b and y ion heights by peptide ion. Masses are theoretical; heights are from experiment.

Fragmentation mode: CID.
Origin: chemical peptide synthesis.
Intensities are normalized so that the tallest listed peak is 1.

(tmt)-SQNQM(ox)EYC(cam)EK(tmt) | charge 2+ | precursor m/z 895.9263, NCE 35
317.202 <0.12> <b1>
376.276 <0.58> <y1>
445.261 <0.21> <b2>
505.318 <0.21> <y2>
559.304 <0.27> <b3>
665.349 <0.45> <y3>
687.362 <0.45> <b4>
828.412 <1.00> <y4>
834.398 <0.24> <b5>
957.455 <0.33> <y5>
963.440 <0.33> <b6>
1104.490 <0.15> <y6>
1126.504 <0.21> <b7>
1232.549 <0.09> <y7>
1286.534 <0.12> <b8>
1346.592 <0.15> <y8>
1415.577 <0.27> <b9>
1474.650 <0.06> <y9>

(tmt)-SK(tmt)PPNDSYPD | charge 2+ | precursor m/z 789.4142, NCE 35
231.098 <0.01> <y2>
491.808 <0.03> <b5++>
549.321 <0.69> <b6++>
592.837 <0.26> <b7++>
674.460 <1.00> <b2>
722.895 <0.07> <b9++>
771.513 <0.04> <b3>
904.368 <0.15> <y8>
1097.635 <0.02> <b6>
1184.668 <0.03> <b7>
1261.626 <0.01> <y9>
1347.731 <0.11> <b8>

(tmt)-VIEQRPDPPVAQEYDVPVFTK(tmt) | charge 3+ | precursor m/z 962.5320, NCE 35
329.239 <0.07> <b1>
376.276 <0.05> <y1>
410.760 <0.05> <y5++>
428.266 <0.07> <b5++>
442.323 <0.09> <b2>
477.323 <0.07> <y2>
534.306 <0.65> <b7++>
571.365 <0.21> <b3>
624.392 <0.16> <y3>
680.893 <0.05> <b10++>
699.424 <0.02> <b4>
716.411 <0.07> <b11++>
723.460 <0.05> <y4>
780.441 <0.02> <b12++>
820.513 <0.84> <y5>
844.962 <0.16> <b13++>
855.525 <0.07> <b5>
909.996 <0.51> <y14++>
919.581 <0.44> <y6>
926.494 <0.14> <b14++>
984.007 <0.84> <b15++>
1033.541 <0.72> <b16++>
1034.608 <0.16> <y7>
1067.605 <1.00> <b7>
1082.068 <0.02> <b17++>
1094.086 <0.02> <y17++>
1131.602 <0.09> <b18++>
1158.115 <0.05> <y18++>
1197.672 <0.07> <y8>
1205.136 <0.05> <b19++>
1222.637 <0.02> <y19++>
1279.179 <0.07> <y20++>
1326.714 <0.02> <y9>
1431.816 <0.02> <b11>
1525.810 <0.02> <y11>
1818.984 <0.84> <y14>

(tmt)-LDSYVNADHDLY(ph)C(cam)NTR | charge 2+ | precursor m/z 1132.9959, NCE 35
343.254 <0.03> <b1>
458.281 <0.37> <b2>
545.313 <0.06> <b3>
550.240 <0.04> <y4>
672.756 <0.01> <y10++>
680.323 <0.05> <b10++>
708.377 <0.12> <b4>
736.865 <0.01> <b11++>
779.311 <0.05> <y12++>
793.270 <0.09> <y5>
807.445 <0.24> <b5>
904.359 <0.07> <y14++>
906.354 <0.45> <y6>
921.488 <0.16> <b6>
938.395 <0.01> <b13++>
961.872 <0.03> <y15++>
992.525 <0.14> <b7>
1021.381 <0.11> <y7>
1045.940 <0.04> <b15++>
1107.552 <1.00> <b8>
1158.440 <0.83> <y8>
1244.611 <0.10> <b9>
1273.467 <0.10> <y9>
1344.504 <0.12> <y10>
1359.638 <0.33> <b10>
1458.547 <0.17> <y11>
1472.722 <0.09> <b11>
1557.615 <0.06> <y12>
1715.752 <0.02> <b12>
1720.678 <0.03> <y13>
1807.711 <0.22> <y14>
1922.737 <0.02> <y15>
1989.825 <0.01> <b14>

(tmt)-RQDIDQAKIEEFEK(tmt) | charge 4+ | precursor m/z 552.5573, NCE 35
193.639 <0.02> <b1++>
253.163 <0.02> <y2++>
257.669 <0.03> <b2++>
315.182 <0.71> <b3++>
326.697 <0.12> <y3++>
371.724 <0.08> <b4++>
376.276 <1.00> <y1>
384.555 <0.05> <y7+++>
391.218 <0.06> <y4++>
395.558 <0.02> <b8+++>
408.234 <0.05> <y8+++>
429.238 <0.85> <b5++>
433.252 <0.38> <b9+++>
450.920 <0.06> <y9+++>
455.740 <0.11> <y5++>
476.267 <0.34> <b10+++>
489.263 <0.09> <y10+++>
493.267 <0.28> <b6++>
505.318 <0.95> <y2>
512.282 <0.11> <y6++>
514.330 <0.15> <b2>
519.281 <0.28> <b11+++>
526.957 <0.48> <y11+++>
528.785 <0.75> <b7++>
565.300 <0.03> <y12+++>
568.304 <0.35> <b12+++>
576.329 <0.08> <y7++>
592.833 <0.89> <b8++>
607.986 <0.08> <y13+++>
611.848 <0.26> <y8++>
629.357 <0.14> <b3>
649.375 <0.32> <b9++>
652.387 <0.80> <y3>
675.877 <0.29> <y9++>
713.896 <0.31> <b10++>
733.390 <0.12> <y10++>
742.441 <0.11> <b4>
778.418 <0.29> <b11++>
781.429 <0.38> <y4>
789.932 <0.38> <y11++>
847.446 <0.03> <y12++>
851.952 <0.05> <b12++>
857.468 <0.09> <b5>
910.472 <0.17> <y5>
911.475 <0.11> <y13++>
916.473 <0.02> <b13++>
1023.556 <0.05> <y6>
1056.564 <0.03> <b7>

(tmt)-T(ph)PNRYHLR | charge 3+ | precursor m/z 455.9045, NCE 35
175.119 <0.06> <y1>
288.203 <0.01> <y2>
372.717 <0.05> <y5++>
389.694 <0.11> <b4++>
411.184 <0.41> <b1>
425.262 <0.04> <y3>
429.738 <0.65> <y6++>
471.226 <0.01> <b5++>
478.265 <1.00> <y7++>
539.755 <0.04> <b6++>
588.325 <0.11> <y4>
596.297 <0.06> <b7++>
622.280 <0.02> <b3>

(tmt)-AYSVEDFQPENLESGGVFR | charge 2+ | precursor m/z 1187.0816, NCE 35
421.256 <0.01> <y3>
464.271 <0.10> <b2>
478.277 <0.02> <y4>
551.303 <0.15> <b3>
622.331 <0.25> <y6>
650.371 <0.12> <b4>
751.373 <0.09> <y7>
779.414 <0.22> <b5>
864.457 <0.07> <y8>
894.441 <1.00> <b6>
978.500 <0.15> <y9>
1041.509 <0.20> <b7>
1107.543 <0.18> <y10>
1169.568 <0.91> <b8>
1204.596 <0.56> <y11>
1266.620 <0.02> <b9>
1332.654 <0.09> <y12>
1395.663 <0.07> <b10>
1479.723 <0.56> <y13>
1509.706 <0.06> <b11>
1594.750 <0.14> <y14>
1622.790 <0.01> <b12>
1723.792 <0.10> <y15>
1751.833 <0.05> <b13>
1822.861 <0.02> <y16>
1909.893 <0.07> <y17>

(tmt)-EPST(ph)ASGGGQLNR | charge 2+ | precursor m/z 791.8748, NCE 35
289.162 <0.01> <y2>
359.213 <0.54> <b1>
402.246 <0.03> <y3>
456.266 <0.03> <b2>
520.730 <0.01> <y10++>
530.305 <0.03> <y4>
543.298 <0.05> <b3>
564.246 <0.02> <y11++>
587.326 <0.08> <y5>
612.772 <0.05> <y12++>
644.347 <0.09> <y6>
701.369 <0.20> <y7>
724.312 <0.17> <b4>
859.438 <1.00> <y9>
882.381 <0.05> <b6>
939.402 <0.04> <b7>
996.424 <0.04> <b8>
1040.452 <0.02> <y10>
1053.445 <0.02> <b9>
1127.484 <0.17> <y11>
1181.504 <0.02> <b10>
1224.537 <0.33> <y12>
1294.588 <0.02> <b11>
1408.631 <0.04> <b12>

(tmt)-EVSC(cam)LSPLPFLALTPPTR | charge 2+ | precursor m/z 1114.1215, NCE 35
359.213 <0.15> <b1>
458.281 <0.17> <b2>
470.272 <0.27> <y4>
545.313 <0.13> <b3>
571.320 <0.08> <y5>
684.404 <0.07> <y6>
705.344 <0.36> <b4>
755.441 <0.14> <y7>
818.428 <0.43> <b5>
868.525 <0.07> <y8>
905.460 <0.66> <b6>
935.019 <0.02> <y17++>
1002.513 <0.05> <b7>
1015.594 <0.04> <y9>
1115.597 <0.09> <b8>
1225.730 <0.05> <y11>
1322.783 <1.00> <y12>
1359.718 <0.07> <b10>
1409.815 <0.68> <y13>
1472.802 <0.09> <b11>
1522.899 <0.18> <y14>
1543.839 <0.08> <b12>
1656.923 <0.09> <b13>
1682.930 <0.10> <y15>
1757.971 <0.15> <b14>
1769.962 <0.23> <y16>
1869.030 <0.11> <y17>

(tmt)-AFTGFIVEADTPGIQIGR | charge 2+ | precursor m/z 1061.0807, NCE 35
345.224 <0.02> <y3>
448.276 <0.06> <b2>
473.283 <0.03> <y4>
514.280 <0.01> <y10++>
549.323 <0.09> <b3>
586.367 <0.05> <y5>
606.345 <0.04> <b4>
643.389 <0.02> <y6>
684.878 <0.04> <y13++>
740.441 <0.21> <y7>
753.413 <0.20> <b5>
758.412 <0.01> <y14++>
841.489 <1.00> <y8>
866.497 <0.24> <b6>
910.981 <0.03> <y17++>
956.516 <0.07> <y9>
965.566 <0.22> <b7>
1027.553 <0.15> <y10>
1094.608 <0.23> <b8>
1156.596 <0.17> <y11>
1165.646 <0.08> <b9>
1255.664 <0.18> <y12>
1280.672 <0.80> <b10>
1368.748 <0.13> <y13>
1381.720 <0.12> <b11>
1515.817 <0.05> <y14>
1535.794 <0.04> <b13>
1572.838 <0.09> <y15>
1673.886 <0.07> <y16>
1776.937 <0.04> <b15>
1820.954 <0.06> <y17>
1947.042 <0.03> <b17>